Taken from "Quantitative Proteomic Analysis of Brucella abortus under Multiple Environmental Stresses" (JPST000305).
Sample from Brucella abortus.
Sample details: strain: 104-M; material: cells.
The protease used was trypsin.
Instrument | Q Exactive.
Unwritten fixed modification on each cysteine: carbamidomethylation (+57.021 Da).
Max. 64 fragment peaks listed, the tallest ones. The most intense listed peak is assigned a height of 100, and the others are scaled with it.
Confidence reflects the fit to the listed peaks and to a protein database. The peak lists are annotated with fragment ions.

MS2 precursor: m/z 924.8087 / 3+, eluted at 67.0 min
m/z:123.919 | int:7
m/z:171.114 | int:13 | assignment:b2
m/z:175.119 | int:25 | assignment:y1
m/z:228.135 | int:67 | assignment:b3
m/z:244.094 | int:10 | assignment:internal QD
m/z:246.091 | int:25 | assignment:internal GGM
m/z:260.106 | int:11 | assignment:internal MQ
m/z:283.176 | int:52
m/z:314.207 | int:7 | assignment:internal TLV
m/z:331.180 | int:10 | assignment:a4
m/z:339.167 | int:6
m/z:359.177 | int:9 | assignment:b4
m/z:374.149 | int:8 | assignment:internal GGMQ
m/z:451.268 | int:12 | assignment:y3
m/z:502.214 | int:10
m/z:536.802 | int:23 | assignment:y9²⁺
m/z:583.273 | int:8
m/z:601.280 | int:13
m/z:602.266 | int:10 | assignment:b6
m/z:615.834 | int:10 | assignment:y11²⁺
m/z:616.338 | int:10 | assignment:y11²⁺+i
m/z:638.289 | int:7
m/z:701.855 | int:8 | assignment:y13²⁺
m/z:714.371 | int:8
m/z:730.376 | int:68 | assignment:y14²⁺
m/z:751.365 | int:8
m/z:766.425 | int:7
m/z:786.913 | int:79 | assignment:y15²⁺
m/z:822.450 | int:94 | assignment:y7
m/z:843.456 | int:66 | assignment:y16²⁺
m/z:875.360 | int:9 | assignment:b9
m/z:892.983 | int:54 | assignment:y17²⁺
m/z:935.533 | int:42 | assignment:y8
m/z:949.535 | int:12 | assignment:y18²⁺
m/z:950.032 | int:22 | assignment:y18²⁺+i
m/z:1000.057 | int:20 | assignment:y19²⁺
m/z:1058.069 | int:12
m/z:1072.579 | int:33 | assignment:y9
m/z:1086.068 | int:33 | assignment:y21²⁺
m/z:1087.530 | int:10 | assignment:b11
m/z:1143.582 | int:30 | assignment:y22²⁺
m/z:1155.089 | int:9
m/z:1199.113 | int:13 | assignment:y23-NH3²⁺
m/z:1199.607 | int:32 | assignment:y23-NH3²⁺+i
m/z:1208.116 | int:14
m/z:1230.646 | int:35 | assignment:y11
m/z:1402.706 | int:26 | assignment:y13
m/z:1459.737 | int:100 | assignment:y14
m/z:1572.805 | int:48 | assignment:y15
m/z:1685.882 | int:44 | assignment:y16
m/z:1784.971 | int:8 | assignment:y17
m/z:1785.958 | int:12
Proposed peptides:
- IGGMQDGDTLVLLGGDGTHLGQSVYLR (prob. 0.99)
Modified residues: none; Chemical formula: C119H194N34O40S; Precursor mass error: +4.7 ppm; Share of listed intensity explained: 87%; Bonds covered: 18 of 26; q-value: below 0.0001; Source protein: Phosphoribosylformylglycinamidine synthase subunit PurL (purL, Q57DR8); Precursor neutral mass: 2771.404 Da; Stretches of unproven order: I1-G2, G7-D8, G15-D16, G17-T18, G21-V24, Y25-L26